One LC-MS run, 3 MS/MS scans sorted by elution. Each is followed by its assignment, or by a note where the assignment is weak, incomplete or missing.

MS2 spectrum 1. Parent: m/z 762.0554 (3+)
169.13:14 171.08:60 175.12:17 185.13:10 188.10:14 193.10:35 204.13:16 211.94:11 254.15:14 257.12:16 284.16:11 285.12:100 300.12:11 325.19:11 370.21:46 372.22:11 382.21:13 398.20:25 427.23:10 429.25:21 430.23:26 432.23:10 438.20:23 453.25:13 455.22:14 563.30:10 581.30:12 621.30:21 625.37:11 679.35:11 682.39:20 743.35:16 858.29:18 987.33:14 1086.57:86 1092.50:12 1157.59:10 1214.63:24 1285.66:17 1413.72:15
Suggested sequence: LNSTFVTEFLFEGFSSFRR
Estimated confidence: tentative, 55%
Neutral mass: 2283.144 Da
Assigned peaks:
169.13 14 none
171.08 60 none
175.12 17 y1
185.13 10 none
188.10 14 none
193.10 35 none
204.13 16 none
211.94 11 none
254.15 14 none
257.12 16 none
284.16 11 none
285.12 100 none
300.12 11 none
325.19 11 none
370.21 46 none
372.22 11 none
382.21 13 none
398.20 25 b4-H2O
427.23 10 none
429.25 21 none
430.23 26 none
432.23 10 none
438.20 23 none
453.25 13 none
455.22 14 none
563.30 10 none
581.30 12 none
621.30 21 none
625.37 11 none
679.35 11 none
682.39 20 none
743.35 16 none
858.29 18 none
987.33 14 none
1086.57 86 none
1092.50 12 none
1157.59 10 none
1214.63 24 none
1285.66 17 none
1413.72 15 none

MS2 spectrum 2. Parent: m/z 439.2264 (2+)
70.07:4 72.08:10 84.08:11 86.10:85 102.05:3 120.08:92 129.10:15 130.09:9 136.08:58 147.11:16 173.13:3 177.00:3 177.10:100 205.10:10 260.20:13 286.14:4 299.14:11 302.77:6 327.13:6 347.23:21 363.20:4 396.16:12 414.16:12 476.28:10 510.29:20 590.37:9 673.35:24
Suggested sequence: GFYYSLK
Estimated confidence: confident, 99%
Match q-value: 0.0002; Neutral mass: 876.438 Da
Assigned peaks:
70.07 4 none
72.08 10 none
84.08 11 K-NH3 immonium
86.10 85 L/I immonium
102.05 3 none
120.08 92 F immonium
129.10 15 y1-H2O
130.09 9 y1-NH3
136.08 58 Y immonium
147.11 16 y1
173.13 3 none
177.00 3 none
177.10 100 a2
205.10 10 b2
260.20 13 y2
286.14 4 none
299.14 11 internal YY-CO
302.77 6 none
327.13 6 internal YY
347.23 21 y3
363.20 4 none
396.16 12 internal YYS-H2O
414.16 12 internal YYS
476.28 10 none
510.29 20 y4
590.37 9 none
673.35 24 y5

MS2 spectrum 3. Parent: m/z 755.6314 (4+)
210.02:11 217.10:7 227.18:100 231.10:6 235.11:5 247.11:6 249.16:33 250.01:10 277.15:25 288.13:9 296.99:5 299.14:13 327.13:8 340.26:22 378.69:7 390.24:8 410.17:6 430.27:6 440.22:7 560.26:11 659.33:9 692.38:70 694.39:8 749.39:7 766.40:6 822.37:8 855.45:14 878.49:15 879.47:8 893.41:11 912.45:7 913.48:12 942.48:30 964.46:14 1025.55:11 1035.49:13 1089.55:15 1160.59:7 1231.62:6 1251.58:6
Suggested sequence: IILYYTEPGSHVSQEAAAFSVPVM[+15.9949]THR
Estimated confidence: fairly confident, 90%
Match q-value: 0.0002; Neutral mass: 3018.496 Da
Assigned peaks:
210.02 11 none
217.10 7 none
227.18 100 b2
231.10 6 none
235.11 5 none
247.11 6 none
249.16 33 none
250.01 10 none
277.15 25 none
288.13 9 none
296.99 5 none
299.14 13 none
327.13 8 none
340.26 22 b3
378.69 7 y6++
390.24 8 internal ILY
410.17 6 none
430.27 6 none
440.22 7 internal LYY
560.26 11 y4
659.33 9 y5
692.38 70 y6-CH4SO
694.39 8 none
749.39 7 none
766.40 6 none
822.37 8 none
855.45 14 y7
878.49 15 none
879.47 8 none
893.41 11 none
912.45 7 none
913.48 12 none
942.48 30 y8
964.46 14 none
1025.55 11 y9-CH4SO
1035.49 13 none
1089.55 15 y9
1160.59 7 y10
1231.62 6 y11
1251.58 6 none

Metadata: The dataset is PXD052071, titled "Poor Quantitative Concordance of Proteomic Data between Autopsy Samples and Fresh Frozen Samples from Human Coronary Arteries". The specimen is from Homo sapiens. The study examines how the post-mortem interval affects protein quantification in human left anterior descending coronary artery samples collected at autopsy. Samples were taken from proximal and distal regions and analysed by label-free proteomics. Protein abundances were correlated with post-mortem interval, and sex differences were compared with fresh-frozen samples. Sample conditions: material: left anterior descending coronary artery, distal segment. Digestion: trypsin. For these measurements the instrument was Q Exactive HF and fragmentation was done by HCD.